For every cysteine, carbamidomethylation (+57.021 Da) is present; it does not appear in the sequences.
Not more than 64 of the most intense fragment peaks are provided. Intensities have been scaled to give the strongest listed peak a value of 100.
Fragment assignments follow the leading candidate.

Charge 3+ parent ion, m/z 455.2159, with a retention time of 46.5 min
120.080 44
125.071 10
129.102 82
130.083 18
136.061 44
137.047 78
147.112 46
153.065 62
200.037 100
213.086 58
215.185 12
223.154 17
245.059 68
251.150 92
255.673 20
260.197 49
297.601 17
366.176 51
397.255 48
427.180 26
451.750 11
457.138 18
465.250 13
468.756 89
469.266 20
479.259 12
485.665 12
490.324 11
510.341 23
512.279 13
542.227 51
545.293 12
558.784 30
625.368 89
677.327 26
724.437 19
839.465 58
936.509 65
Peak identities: 147.112 (y1 +K) | 260.197 (y2 +I) | 397.255 (y3 +H) | 510.341 (y4 +L) | 255.673 (y4^2+) | 625.368 (y5 +D) | 724.437 (y6 +V) | 839.465 (y7 +D) | 936.509 (y8 +P) | 468.756 (y8^2+) | 129.102 (y1-18) | 542.227 (b5-98) | 366.176 (int(DLH)) | 427.180 (int(PDVD)) | 479.259 (int(DLHI)) | 677.327 (int(PDVDLH))
Proposed sequence: IS[+79.9663]M[+15.9949]PDVDLHIK, 0.50 / IS[+79.9663]M[+15.9949]PDVDLHLK, 0.50
Measured neutral mass: 1362.626 Da

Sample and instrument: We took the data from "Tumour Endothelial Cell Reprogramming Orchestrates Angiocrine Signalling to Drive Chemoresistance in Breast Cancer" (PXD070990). The sample originates from Mus musculus. Sample details: strain: MMTV-PyMT tumour-derived cancer cells; material: cultured tumour epithelial cells; time: 2 days; extract: phosphopeptides (TiO2 enrichment). Peptides were generated by digestion with trypsin. Instrument of acquisition: Q Exactive.